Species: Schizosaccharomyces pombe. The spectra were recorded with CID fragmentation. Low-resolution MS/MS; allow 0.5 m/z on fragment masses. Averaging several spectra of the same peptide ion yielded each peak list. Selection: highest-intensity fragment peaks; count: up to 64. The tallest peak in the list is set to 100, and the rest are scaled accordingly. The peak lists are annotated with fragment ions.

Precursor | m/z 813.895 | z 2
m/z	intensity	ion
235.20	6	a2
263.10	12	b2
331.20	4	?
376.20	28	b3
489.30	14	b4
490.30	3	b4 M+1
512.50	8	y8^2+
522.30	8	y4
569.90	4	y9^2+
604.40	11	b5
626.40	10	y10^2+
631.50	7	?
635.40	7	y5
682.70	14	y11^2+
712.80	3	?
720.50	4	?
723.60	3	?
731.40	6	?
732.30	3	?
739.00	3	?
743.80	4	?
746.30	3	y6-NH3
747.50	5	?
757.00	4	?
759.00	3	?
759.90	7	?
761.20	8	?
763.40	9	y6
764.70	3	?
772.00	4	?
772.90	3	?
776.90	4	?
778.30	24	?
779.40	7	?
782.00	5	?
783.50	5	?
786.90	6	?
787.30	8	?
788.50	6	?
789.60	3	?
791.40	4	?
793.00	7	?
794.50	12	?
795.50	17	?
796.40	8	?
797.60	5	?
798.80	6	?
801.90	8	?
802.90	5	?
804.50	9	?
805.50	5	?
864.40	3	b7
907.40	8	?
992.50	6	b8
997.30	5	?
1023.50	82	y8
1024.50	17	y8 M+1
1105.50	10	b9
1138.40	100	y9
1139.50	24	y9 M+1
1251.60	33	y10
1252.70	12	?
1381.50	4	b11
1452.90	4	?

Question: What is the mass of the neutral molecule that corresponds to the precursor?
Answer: Computed: 1625.775 Da. Method: (m/z − 1.00728) × 2.

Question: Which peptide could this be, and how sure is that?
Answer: DFIIDPYQIM(ox)EAR, confident

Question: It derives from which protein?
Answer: Multifunctional tryptophan biosynthesis protein (trp1, Q92370), residues 380 to 392.